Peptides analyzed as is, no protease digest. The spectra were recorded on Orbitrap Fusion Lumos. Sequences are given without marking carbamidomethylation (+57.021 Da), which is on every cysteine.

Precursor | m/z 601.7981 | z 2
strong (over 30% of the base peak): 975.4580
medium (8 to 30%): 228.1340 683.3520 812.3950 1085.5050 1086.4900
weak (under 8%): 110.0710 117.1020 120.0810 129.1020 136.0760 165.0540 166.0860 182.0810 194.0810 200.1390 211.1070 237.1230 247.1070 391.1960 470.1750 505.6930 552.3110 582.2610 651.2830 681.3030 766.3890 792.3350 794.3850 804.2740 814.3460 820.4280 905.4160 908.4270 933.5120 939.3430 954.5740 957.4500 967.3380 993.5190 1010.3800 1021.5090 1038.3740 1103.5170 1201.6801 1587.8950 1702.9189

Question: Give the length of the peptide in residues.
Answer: Residues: 9.

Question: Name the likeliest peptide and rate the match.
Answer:
#1 VQYEMRTLY | 99%

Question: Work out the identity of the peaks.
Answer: {"imm. Y": 136.0760, "y1+": 182.0810, "a2+": 200.1390, "b2-NH3+": 211.1070, "b2+": 228.1340, "b3+": 391.1960, "y4+": 552.3110, "b5+": 651.2830, "y5+": 683.3520, "y6-H2O+": 794.3850, "y6+": 812.3950, "b7+": 908.4270, "y7-H2O+": 957.4500, "y7+": 975.4580, "a8+": 993.5190, "b8+": 1021.5090, "y8-H2O+": 1085.5050, "y8-NH3+": 1086.4900, "y8+": 1103.5170}

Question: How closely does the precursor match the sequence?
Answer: Expected m/z 601.7973; deviation +1.2 ppm.